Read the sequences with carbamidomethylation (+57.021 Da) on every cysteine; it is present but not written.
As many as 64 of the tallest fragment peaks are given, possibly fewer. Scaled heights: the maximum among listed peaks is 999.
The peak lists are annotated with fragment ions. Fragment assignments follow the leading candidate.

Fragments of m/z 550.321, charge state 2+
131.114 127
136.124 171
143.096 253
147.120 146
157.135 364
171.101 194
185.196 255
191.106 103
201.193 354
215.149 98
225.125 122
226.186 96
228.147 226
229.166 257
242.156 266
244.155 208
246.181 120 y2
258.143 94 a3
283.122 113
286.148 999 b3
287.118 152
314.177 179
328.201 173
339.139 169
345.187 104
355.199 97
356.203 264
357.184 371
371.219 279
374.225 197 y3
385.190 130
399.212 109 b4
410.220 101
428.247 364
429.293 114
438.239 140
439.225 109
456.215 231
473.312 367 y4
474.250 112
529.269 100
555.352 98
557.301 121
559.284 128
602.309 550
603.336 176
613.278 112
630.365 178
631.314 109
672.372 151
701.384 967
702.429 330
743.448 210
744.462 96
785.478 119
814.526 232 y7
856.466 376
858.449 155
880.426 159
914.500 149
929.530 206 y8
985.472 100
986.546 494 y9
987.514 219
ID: LGDIVEVQVK [firm, 99%]
Molecular formula: C49H86N12O16
Calculated monoisotopic mass: 1098.6285 Da
Taxon: Trichodesmium erythraeum
Residues whose order the peaks leave open: V5-E6, V9-K10

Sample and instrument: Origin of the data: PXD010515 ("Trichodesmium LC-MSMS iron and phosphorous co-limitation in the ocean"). The sample was sourced from Trichodesmium erythraeum IMS101. Sample details: strain: IMS101. For digestion, trypsin was used. Source instrument: Orbitrap Fusion.